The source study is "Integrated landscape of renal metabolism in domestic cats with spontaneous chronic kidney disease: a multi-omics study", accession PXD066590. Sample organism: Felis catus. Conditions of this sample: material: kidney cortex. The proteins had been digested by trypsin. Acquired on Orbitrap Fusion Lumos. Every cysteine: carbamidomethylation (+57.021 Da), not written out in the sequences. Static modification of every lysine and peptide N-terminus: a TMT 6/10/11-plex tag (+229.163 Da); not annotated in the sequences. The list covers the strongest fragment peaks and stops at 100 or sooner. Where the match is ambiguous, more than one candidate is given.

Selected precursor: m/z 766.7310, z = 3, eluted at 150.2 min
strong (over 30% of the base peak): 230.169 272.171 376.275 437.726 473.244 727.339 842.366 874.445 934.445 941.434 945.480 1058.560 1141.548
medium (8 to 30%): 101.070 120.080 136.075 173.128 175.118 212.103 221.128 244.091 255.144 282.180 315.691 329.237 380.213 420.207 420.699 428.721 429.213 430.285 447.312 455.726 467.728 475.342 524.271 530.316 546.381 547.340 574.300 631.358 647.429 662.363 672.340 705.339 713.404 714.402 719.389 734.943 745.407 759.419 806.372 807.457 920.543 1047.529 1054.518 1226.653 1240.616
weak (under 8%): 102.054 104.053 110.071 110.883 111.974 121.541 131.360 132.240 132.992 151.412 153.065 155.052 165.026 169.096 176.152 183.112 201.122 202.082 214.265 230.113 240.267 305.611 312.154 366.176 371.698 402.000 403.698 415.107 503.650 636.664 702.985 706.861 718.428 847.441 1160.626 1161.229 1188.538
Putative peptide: VSNTQDALVSIVDYYEPR, 99%
Molecular formula: C99[13C]4H161N24[15N]O34
Calculated monoisotopic mass: 2297.1742 Da
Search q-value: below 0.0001
Ions assigned:
101.070	Imm-Q
102.054	Imm-E
136.075	Imm-Y
173.128	internal SI-CO
175.118	y_1
183.112	internal SI-H2O
201.122	internal SI
202.082	internal SN
212.103	internal TQ-H2O
230.113	internal TQ
230.169	cleaved tag
244.091	internal QD
255.144	y_2-NH3
272.171	y_2
329.237	b_1
530.316	b_3
631.358	b_4
727.339	y_5
759.419	b_5
842.366	y_6
874.445	b_6
941.434	y_7
945.480	b_7
1054.518	y_8
1058.560	b_8
1141.548	y_9
1226.653	b_10-H2O
1240.616	y_10